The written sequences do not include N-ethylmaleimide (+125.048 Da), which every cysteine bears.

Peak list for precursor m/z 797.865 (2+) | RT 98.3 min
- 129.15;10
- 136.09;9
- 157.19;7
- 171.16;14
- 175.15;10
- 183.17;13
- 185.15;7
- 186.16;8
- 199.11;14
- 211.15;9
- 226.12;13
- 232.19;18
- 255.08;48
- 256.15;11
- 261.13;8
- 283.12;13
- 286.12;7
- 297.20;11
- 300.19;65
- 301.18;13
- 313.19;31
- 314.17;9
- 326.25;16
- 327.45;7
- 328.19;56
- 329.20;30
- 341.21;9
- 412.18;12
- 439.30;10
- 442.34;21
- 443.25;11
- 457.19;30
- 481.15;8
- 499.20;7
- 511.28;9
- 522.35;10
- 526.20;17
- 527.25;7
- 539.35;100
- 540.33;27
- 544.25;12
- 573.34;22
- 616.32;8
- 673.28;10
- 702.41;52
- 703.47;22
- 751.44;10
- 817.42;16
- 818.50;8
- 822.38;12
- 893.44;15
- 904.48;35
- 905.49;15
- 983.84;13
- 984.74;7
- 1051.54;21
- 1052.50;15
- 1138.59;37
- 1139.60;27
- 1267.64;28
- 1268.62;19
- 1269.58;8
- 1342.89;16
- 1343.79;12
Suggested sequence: CVESFSDYPPLGR - secure
Mods: only the fixed ones | Chemical formula: C71H103N17O23S | Monoisotopic mass: 1593.7133 Da | Matched intensity: 61% | Bonds covered: 10 of 12
Marked peaks: 136.09: imm(Y), 157.19: y1-H2O, 175.15: y1, 232.19: y2, 300.19: a2, 328.19: b2, 439.30: b3-H2O, 442.34: y4, 457.19: b3, 522.35: y5-NH3, 526.20: b4-H2O, 539.35: y5, 540.33: y5 13C, 544.25: b4, 673.28: b5-H2O, 702.41: y6, 703.47: y6 13C, 817.42: y7, 818.50: y7 13C, 893.44: b7, 904.48: y8, 905.49: y8 13C, 1051.54: y9, 1052.50: y9 13C, 1138.59: y10, 1139.60: y10 13C, 1267.64: y11, 1268.62: y11 13C

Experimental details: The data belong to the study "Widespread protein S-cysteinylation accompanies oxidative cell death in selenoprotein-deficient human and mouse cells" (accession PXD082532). Species listed for the study: Homo sapiens and Mus musculus. Sample conditions: extract: in-gel tryptic digest. Digestion protease: trypsin. The measurements used Orbitrap Fusion Lumos as the mass spectrometer and HCD for fragmentation. Fragment tolerance: 0.5 m/z.